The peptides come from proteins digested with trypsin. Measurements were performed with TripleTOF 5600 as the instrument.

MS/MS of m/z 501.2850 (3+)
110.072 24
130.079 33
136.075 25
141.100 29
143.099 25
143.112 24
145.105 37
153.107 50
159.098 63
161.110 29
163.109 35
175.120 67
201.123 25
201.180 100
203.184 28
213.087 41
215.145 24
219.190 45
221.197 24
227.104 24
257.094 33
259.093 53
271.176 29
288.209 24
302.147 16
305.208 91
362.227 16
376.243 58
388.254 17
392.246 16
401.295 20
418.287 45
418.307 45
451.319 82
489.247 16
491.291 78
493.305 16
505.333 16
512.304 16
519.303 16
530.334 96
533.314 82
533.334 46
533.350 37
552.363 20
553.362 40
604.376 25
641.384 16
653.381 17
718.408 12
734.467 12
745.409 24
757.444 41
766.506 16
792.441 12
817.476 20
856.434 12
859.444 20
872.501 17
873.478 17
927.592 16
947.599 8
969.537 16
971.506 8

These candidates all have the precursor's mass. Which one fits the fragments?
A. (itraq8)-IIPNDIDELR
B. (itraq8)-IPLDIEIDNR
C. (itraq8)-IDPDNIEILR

Answer: C
Matched b and y fragment ions: 4 for A, 2 for B and 11 for C.

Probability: 0.99
Annotated peaks:
175.120,y1
288.209,y2
401.295,y3
530.334,y4
757.444,y6
872.501,y7
969.537,y8
418.287,b1
533.314,b2
745.409,b4
859.444,b5
271.176,y2-17
512.304,y4-18
505.333,a2